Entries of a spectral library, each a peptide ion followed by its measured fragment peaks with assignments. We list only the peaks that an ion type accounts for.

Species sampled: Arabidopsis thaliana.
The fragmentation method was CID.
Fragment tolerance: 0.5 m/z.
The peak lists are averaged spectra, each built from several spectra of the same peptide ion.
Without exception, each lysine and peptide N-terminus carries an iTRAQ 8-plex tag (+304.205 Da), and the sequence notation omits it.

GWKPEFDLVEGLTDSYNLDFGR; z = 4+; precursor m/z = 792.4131
BEGIN PEAKS
(379.23, 38) (y3)
(494.32, 53) (y4)
(603.89, 22) (b5++)
(607.49, 29) (y5)
(721.49, 51) (y6)
(722.54, 18) (y6 isotope)
(734.84, 27) (y13-H2O++ or b7++)
(884.41, 35) (y7)
(885.50, 24) (y7 isotope)
(905.65, 71) (b10++)
(934.45, 100) (b11++)
(971.49, 19) (y8)
(972.43, 11) (y8 isotope)
(1041.38, 31) (b13++)
(1086.51, 36) (y9)
(1087.66, 12) (y9 isotope)
(1098.83, 20) (b14++)
(1169.56, 17) (y10-H2O)
(1187.56, 12) (y10)
END PEAKS
Match confidence: confident